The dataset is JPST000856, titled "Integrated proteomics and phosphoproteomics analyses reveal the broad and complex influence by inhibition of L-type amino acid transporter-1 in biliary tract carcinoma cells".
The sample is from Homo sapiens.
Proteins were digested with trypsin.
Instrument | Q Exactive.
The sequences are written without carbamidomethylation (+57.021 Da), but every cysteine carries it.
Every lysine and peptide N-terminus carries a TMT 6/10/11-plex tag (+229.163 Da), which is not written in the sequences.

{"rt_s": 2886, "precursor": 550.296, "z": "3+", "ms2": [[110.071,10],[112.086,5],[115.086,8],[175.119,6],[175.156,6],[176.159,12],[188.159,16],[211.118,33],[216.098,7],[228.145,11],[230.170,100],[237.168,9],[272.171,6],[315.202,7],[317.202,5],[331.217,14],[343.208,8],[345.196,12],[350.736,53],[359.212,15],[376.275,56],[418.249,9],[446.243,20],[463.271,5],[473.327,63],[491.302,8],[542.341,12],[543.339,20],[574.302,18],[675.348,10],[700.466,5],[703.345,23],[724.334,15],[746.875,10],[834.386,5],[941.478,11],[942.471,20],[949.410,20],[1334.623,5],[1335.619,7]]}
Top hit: ESQEMDARPK
How sure: 99%
Modifications: only the fixed ones
Matched intensity: 65%
Bonds covered: 8 of 9
Precursor neutral mass: 1647.866 Da
Order not fixed by the main ion series: A7-R8
Fragment annotation:
m/z 376.275: y1 +K
m/z 473.327: y2 +P
m/z 237.168: y2^2
m/z 700.466: y4 +AR
m/z 350.736: y4^2
m/z 359.212: b1 +E
m/z 446.243: b2 +S
m/z 574.302: b3 +Q
m/z 703.345: b4 +E
m/z 834.386: b5 +M
m/z 949.410: b6 +D
m/z 331.217: a1
m/z 418.249: a2
m/z 675.348: a4
m/z 216.098: internal-SQ
m/z 228.145: internal-AR
m/z 112.086: imm(R-NH3)
m/z 230.170: intact tag